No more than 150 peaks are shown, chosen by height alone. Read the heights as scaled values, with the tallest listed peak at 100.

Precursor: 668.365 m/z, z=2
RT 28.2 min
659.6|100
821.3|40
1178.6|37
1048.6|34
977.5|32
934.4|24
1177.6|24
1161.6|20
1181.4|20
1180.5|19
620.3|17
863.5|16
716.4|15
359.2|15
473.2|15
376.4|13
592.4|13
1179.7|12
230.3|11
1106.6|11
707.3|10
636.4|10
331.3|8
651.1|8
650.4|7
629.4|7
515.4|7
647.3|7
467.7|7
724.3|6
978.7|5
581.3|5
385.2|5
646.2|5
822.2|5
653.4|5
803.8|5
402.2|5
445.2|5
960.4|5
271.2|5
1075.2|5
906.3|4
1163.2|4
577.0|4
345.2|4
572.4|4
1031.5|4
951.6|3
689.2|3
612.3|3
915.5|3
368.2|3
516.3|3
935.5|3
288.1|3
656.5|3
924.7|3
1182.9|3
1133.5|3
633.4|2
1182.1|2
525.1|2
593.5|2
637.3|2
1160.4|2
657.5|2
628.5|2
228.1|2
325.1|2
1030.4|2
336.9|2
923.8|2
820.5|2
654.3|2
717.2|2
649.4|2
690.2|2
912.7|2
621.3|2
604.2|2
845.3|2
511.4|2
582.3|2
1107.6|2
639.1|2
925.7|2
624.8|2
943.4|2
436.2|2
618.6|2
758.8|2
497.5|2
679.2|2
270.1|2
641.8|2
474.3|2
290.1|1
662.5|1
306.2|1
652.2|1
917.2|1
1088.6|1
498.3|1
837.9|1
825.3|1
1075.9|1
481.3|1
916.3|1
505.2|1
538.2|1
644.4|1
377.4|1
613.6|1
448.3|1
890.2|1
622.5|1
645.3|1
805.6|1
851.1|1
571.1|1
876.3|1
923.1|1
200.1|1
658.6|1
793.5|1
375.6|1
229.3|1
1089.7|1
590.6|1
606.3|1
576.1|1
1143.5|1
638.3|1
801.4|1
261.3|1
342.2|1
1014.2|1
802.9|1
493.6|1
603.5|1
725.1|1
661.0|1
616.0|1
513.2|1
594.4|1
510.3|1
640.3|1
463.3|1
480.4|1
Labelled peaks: y2 +LR (288.1); y3 +N (402.2); y4 +I (515.4); y5 +N (629.4); y6 +S (716.4); y7 +F (863.5); y8 +N (977.5); b1 +[TMT6plex]-E (359.2); b2 +N (473.2); b3 +F (620.3); b4 +S (707.3); b5 +N (821.3); b6 +I (934.4); b7 +N (1048.6); b8 +L (1161.6); y2-NH3 (271.2); y3-NH3 (385.2); y5-NH3 (612.3); b4-H2O (689.2); b7-NH3 (1031.5); a1 (331.3); a2 (445.2); a3 (592.4); precursor-H2O++ (659.6); b2 isotope (474.3); y4 isotope (516.3); b3 isotope (621.3); b4-H2O isotope (690.2); y6 isotope (717.2); b5 isotope (822.2); b6 isotope (935.5); y8 isotope (978.7)
Rank 1: [TMT6plex]-ENFSNINLR
ID confidence: 99%
Next best: none
Modified residues: a TMT 6/10/11-plex tag on the N-terminus
Formula: C55[13C]4H95N16[15N]O18
Theoretical neutral mass: 1334.7146 Da
Bonds covered: 8 of 8
Protein: Supervillin (Svil, Q8K4L3)
Position in protein: 1372-1380
Measured neutral mass: 1334.715 Da
Stretches of unproven order: none

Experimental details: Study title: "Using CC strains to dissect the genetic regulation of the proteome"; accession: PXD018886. The sample was prepared from Mus musculus. Sample details: material: liver; strain: Collaborative Cross inbred strains (mixed); mixed: 10 Collaborative Cross mice of both sexes plus pooled reference channel. The protease used was trypsin. Tandem mass spectra were obtained on Orbitrap Fusion Lumos by means of CID fragmentation. Fragment m/z values are accurate only to about 0.5.